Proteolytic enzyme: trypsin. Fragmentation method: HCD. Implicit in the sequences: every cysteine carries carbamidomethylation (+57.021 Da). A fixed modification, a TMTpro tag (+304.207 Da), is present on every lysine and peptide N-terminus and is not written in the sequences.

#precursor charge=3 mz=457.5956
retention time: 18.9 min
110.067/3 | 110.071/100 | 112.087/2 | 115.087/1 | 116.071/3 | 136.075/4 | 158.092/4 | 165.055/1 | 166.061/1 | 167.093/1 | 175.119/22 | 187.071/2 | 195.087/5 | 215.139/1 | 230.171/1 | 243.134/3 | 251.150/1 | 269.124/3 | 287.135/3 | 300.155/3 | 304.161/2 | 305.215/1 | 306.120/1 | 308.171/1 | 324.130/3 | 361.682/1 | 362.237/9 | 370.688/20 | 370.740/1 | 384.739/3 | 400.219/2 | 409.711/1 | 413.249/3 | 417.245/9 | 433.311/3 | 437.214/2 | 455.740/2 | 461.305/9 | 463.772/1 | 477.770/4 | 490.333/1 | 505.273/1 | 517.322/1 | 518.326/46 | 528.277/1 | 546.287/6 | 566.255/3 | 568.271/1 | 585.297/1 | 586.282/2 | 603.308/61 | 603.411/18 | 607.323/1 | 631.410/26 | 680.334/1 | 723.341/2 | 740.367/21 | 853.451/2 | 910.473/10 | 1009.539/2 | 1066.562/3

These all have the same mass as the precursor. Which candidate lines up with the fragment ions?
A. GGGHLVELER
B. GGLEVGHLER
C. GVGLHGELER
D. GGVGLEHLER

C, peptide GVGLHGELER. The b and y ions that match come to 9 for A, 7 for B, 19 for C and 9 for D.

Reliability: almost certain
Ions assigned:
mz,ion
110.071,imm H
112.087,imm R-NH3
158.092,y1-NH3
167.093,int(HG-CO)
175.119,y1
187.071,int(GE)
195.087,int(HG)
215.139,int(EL-CO)
243.134,int(EL)
251.150,int(LH)
287.135,y2-NH3
300.155,int(GEL)
304.161,y2
305.215,intact tag
306.120,int(HGE-H2O)
308.171,int(GLH)
324.130,int(HGE)
361.682,y6-H2O^2
362.237,b1
370.688,y6^2
384.739,b5^2
400.219,y3-NH3
413.249,b6^2
417.245,y3
433.311,a2
437.214,int(LHGE)
455.740,y8^2
461.305,b2
477.770,b7^2
490.333,a3
505.273,y9^2
518.326,b3
528.277,y4-H2O
546.287,y4
585.297,y5-H2O
586.282,y5-NH3
603.308,y5
603.411,a4
631.410,b4
723.341,y6-NH3
740.367,y6
853.451,y7
910.473,y8
1009.539,y9